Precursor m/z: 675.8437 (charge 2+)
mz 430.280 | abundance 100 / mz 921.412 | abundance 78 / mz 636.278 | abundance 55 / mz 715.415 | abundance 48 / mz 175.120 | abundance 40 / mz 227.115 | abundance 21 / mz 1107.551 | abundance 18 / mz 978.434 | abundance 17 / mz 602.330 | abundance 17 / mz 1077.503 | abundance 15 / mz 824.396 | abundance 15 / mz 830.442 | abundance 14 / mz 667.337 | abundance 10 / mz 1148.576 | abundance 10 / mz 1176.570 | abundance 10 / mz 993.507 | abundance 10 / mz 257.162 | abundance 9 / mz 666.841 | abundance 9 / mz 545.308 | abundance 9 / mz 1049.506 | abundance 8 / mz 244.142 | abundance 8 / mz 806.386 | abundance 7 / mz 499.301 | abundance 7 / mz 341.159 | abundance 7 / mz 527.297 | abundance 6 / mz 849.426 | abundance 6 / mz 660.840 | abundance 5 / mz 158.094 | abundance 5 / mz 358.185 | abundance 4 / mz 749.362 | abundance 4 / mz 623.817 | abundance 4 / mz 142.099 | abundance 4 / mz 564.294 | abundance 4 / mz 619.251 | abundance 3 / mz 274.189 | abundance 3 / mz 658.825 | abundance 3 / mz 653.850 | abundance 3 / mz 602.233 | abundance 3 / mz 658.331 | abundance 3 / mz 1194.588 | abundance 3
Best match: SRNYDLGN(deam)GVVR
Confidence: 99%
Other candidates: none
Modified residues: deamidation on N8
Formula: C56H91N19O20
Precursor error: +3.0 ppm
Cleavages seen: 10 of 11
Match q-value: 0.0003
Taxon: Trichoplusia ni
Observed mass: 1349.673 Da
Order not shown by the fragments: S1-R2
Ions assigned:
mz 430.280 | abundance 100 | ann y_4 / mz 921.412 | abundance 78 | ann b_8 / mz 636.278 | abundance 55 | ann b_5 / mz 715.415 | abundance 48 | ann y_7 / mz 175.120 | abundance 40 | ann y_1 / mz 227.115 | abundance 21 | ann b_2-NH3 / mz 1107.551 | abundance 18 | ann y_10 / mz 978.434 | abundance 17 | ann b_9 / mz 602.330 | abundance 17 | ann y_6 / mz 1077.503 | abundance 15 | ann b_10 / mz 824.396 | abundance 15 | ann unassigned / mz 830.442 | abundance 14 | ann y_8 / mz 667.337 | abundance 10 | ann prec-NH3^2 / mz 1148.576 | abundance 10 | ann a_11 / mz 1176.570 | abundance 10 | ann b_11 / mz 993.507 | abundance 10 | ann y_9 / mz 257.162 | abundance 9 | ann y_2-NH3 / mz 666.841 | abundance 9 | ann prec-H2O^2 / mz 545.308 | abundance 9 | ann y_5 / mz 1049.506 | abundance 8 | ann a_10 / mz 244.142 | abundance 8 | ann b_2 / mz 806.386 | abundance 7 | ann b_7 / mz 499.301 | abundance 7 | ann unassigned / mz 341.159 | abundance 7 | ann b_3-NH3 / mz 527.297 | abundance 6 | ann unassigned / mz 849.426 | abundance 6 | ann unassigned / mz 660.840 | abundance 5 | ann unassigned / mz 158.094 | abundance 5 | ann y_1-NH3 / mz 358.185 | abundance 4 | ann b_3 / mz 749.362 | abundance 4 | ann b_6 / mz 623.817 | abundance 4 | ann y_11-NH3^2 / mz 142.099 | abundance 4 | ann unassigned / mz 564.294 | abundance 4 | ann unassigned / mz 619.251 | abundance 3 | ann b_5-NH3 / mz 274.189 | abundance 3 | ann y_2 / mz 658.825 | abundance 3 | ann unassigned / mz 653.850 | abundance 3 | ann unassigned / mz 602.233 | abundance 3 | ann unassigned / mz 658.331 | abundance 3 | ann unassigned / mz 1194.588 | abundance 3 | ann unassigned

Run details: The biological source of the sample is Trichoplusia ni. Sample details: strain: High Five cells; material: purified recombinant human UBR4/KCMF1/CALM1 complex with copurified insect proteins; extract: HisTrap affinity and size-exclusion purification. The digesting enzyme was trypsin. Precursors were fragmented using HCD; instrument: Orbitrap Exploris 480.